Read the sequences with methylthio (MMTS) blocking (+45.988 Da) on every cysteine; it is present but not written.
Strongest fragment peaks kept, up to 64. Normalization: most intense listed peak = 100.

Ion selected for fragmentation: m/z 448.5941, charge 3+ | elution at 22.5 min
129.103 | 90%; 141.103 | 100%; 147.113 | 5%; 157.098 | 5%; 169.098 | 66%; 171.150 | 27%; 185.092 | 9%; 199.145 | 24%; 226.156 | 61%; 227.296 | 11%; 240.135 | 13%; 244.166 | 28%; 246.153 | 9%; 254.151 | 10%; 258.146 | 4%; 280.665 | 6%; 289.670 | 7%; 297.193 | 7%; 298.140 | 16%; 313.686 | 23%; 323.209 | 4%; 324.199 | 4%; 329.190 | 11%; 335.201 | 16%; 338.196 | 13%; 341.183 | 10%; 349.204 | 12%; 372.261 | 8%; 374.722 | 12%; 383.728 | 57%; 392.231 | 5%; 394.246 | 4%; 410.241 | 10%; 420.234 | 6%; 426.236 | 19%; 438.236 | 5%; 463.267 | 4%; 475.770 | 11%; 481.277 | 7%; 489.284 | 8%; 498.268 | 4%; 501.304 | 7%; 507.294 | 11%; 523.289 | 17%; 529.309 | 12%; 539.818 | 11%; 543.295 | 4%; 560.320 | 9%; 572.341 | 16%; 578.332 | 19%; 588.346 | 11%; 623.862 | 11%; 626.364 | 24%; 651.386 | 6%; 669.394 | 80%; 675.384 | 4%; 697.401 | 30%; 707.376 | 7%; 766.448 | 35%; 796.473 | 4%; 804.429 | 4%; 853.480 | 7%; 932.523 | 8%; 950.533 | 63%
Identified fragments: {"y1-H2O": 129.103, "a2": 141.103, "y1": 147.113, "PS-CO internal": 157.098, "b2": 169.098, "PS internal": 185.092, "y2-H2O": 226.156, "EK-H2O internal": 240.135, "y2": 244.166, "b5²⁺": 246.153, "EK internal": 258.146, "b6-H2O²⁺": 280.665, "b6²⁺": 289.670, "APK internal": 297.193, "PAE internal": 298.140, "PKP internal": 323.209, "b7-H2O²⁺": 329.190, "y6²⁺": 335.201, "b7²⁺": 338.196, "y3": 372.261, "y7-H2O²⁺": 374.722, "y7²⁺": 383.728, "b4": 394.246, "PKPS internal": 410.241, "PAEK internal": 426.236, "y9²⁺": 475.770, "y4": 501.304, "PKPSP internal": 507.294, "PPAEK internal": 523.289, "y10²⁺": 539.818, "b6-H2O": 560.320, "y5": 572.341, "b6": 578.332, "y11²⁺": 588.346, "y12²⁺": 623.862, "y6-H2O": 651.386, "y6": 669.394, "b7": 675.384, "y7": 766.448, "y8": 853.480, "y9-H2O": 932.523, "y9": 950.533}
Sequence: PAPKPSPPAEKPK (confidence 99%)
Monoisotopic mass: 1342.7609 Da | Precursor error: -0.3 ppm | Explained intensity: 79% | Cleavages seen: 12 of 12 | Observed mass: 1342.760 Da

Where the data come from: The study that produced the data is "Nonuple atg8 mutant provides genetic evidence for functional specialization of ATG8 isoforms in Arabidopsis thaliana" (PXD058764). Taxon: Arabidopsis thaliana. Experimental condition: strain: Col-0; material: seedlings, 7-day-old; extract: streptavidin pull-down of biotinylated proteins, on-bead trypsin digest. Protein digestion was performed with trypsin. Fragmentation by HCD; spectra measured on Orbitrap Exploris 480.